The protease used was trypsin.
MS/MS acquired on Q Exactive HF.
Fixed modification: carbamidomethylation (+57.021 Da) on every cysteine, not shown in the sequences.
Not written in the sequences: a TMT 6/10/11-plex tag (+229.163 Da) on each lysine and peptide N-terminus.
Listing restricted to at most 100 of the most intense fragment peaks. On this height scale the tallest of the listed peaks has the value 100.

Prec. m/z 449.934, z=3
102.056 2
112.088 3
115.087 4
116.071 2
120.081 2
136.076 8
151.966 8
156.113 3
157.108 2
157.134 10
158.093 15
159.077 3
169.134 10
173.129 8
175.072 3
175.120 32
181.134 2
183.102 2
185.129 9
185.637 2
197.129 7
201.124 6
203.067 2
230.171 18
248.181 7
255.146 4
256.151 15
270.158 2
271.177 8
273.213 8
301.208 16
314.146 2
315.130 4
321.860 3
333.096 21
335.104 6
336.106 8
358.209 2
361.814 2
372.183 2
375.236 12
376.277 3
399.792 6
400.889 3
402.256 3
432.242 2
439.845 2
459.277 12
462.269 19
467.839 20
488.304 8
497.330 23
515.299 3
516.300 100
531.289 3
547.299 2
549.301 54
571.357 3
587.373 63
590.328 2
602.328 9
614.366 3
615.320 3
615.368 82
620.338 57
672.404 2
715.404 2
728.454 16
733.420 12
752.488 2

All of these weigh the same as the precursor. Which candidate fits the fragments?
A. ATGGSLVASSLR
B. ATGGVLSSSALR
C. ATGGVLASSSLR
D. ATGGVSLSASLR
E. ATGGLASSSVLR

Answer C: ATGGVLASSSLR. Tally of matched b and y ions: 7 for A, 9 for B, 12 for C, 8 for D and 5 for E.

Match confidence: firm, 99%
Ion assignments:
175.12 → y1
375.24 → y3
462.27 → y4
549.30 → y5
620.34 → y6
733.42 → y7
301.21 → b1
402.26 → b2
459.28 → b3
516.30 → b4
615.37 → b5
728.45 → b6
157.11 → y1-18
158.09 → y1-17
271.18 → y2-17
358.21 → y3-17
531.29 → y5-18
602.33 → y6-18
273.21 → a1
488.30 → a4
587.37 → a5
157.13 → int(LA-28)
159.08 → int(TG)
173.13 → int(SL-28)
175.07 → int(SS)
185.13 → int(LA)
201.12 → int(SL)
112.09 → immonium R-17
230.17 → intact tag